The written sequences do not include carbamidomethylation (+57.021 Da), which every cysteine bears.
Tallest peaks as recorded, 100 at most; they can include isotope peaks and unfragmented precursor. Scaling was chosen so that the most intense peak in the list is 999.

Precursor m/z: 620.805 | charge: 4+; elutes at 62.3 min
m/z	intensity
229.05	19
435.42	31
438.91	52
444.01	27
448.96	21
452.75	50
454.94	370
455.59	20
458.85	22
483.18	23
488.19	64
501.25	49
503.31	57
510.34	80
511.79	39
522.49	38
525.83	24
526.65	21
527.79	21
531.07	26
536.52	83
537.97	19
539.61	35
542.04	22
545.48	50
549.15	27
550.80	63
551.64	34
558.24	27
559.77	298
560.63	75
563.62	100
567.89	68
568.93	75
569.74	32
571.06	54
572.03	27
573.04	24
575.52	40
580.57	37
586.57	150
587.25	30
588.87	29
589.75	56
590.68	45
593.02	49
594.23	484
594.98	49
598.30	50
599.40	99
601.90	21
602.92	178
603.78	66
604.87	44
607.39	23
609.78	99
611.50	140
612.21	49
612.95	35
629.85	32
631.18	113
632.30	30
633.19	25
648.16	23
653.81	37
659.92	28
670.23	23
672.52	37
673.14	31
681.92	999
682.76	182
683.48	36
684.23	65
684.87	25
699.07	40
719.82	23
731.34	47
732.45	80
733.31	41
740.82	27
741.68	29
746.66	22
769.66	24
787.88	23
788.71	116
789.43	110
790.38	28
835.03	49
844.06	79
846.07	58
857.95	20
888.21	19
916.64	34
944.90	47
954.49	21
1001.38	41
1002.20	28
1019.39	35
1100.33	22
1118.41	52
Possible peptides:
1. EKDTMGELDVPDDKLYGAQTVR (prob. 99%)
Theoretical neutral mass: 2479.1901 Da
Bond coverage: 5 of 21
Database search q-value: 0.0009
Precursor neutral mass: 2479.191 Da
Order not fixed by the main ion series: E1-L8, P11-Y16, G17-A18, Q19-R22
Ions assigned:
454.94  y12(3+)
503.31  y4
559.77  b10(2+)
599.40  b11-18(2+)
611.50  b16-18(3+)
631.18  y6
632.30  y6+i
681.92  y12(2+)
788.71  y14(2+)
1019.39  b9
1118.41  b10

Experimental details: The sample was prepared from Pieris rapae rapae. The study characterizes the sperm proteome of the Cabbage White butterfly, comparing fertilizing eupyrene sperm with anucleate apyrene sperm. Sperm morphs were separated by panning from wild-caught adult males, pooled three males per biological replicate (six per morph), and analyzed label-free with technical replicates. Sample conditions: health: wild-caught adult male. Protease used: trypsin. How were the spectra acquired? On Orbitrap Fusion Lumos, using CID. Fragment masses are of low resolution, good to about 0.5 m/z.